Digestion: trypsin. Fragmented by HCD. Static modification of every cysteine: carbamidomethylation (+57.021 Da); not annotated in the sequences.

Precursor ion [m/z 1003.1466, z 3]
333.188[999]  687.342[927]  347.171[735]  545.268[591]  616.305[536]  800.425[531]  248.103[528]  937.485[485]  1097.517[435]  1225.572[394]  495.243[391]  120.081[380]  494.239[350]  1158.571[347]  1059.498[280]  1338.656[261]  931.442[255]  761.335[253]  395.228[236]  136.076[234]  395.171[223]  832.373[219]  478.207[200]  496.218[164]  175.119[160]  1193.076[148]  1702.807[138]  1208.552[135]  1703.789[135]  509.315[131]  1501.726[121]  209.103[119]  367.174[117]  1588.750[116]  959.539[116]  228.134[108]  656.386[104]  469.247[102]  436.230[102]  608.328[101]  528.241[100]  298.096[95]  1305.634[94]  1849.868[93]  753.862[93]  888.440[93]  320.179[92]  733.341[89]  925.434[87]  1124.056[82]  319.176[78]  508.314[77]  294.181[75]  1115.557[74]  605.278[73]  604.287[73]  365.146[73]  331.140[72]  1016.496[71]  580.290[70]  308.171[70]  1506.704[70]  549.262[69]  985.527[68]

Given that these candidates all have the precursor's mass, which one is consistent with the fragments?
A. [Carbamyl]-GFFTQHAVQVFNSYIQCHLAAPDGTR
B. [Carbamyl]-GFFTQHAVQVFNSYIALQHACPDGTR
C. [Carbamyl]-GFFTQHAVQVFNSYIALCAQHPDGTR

A; [Carbamyl]-GFFTQHAVQVFNSYIQCHLAAPDGTR. Matched b and y ions per candidate: 29 for A, 22 for B and 22 for C.

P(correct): 99%
Identified fragments: 175.119 y1; 333.188 y3; 545.268 y5; 616.305 y6; 687.342 y7; 800.425 y8; 937.485 y9; 469.247 y9^2; 1097.517 y10; 549.262 y10^2; 1225.572 y11; 1338.656 y12; 1501.726 y13; 1588.750 y14; 1702.807 y15; 1849.868 y16; 925.434 y16^2; 1124.056 y20^2; 248.103 b2; 395.171 b3; 496.218 b4; 761.335 b6; 832.373 b7; 931.442 b8; 1059.498 b9; 1158.571 b10; 1305.634 b11; 1506.704 b13; 753.862 b13^2; 528.241 y5-NH3; 1208.552 y11-NH3; 604.287 y11-H2O^2; 478.207 b4-H2O; 367.174 a3; 733.341 a6; 209.103 internal HA; 228.134 internal VQ; 298.096 internal CH; 308.171 internal HAV; 365.146 internal NSY; 436.230 internal QHAV; 120.081 Imm-F; 136.076 Imm-Y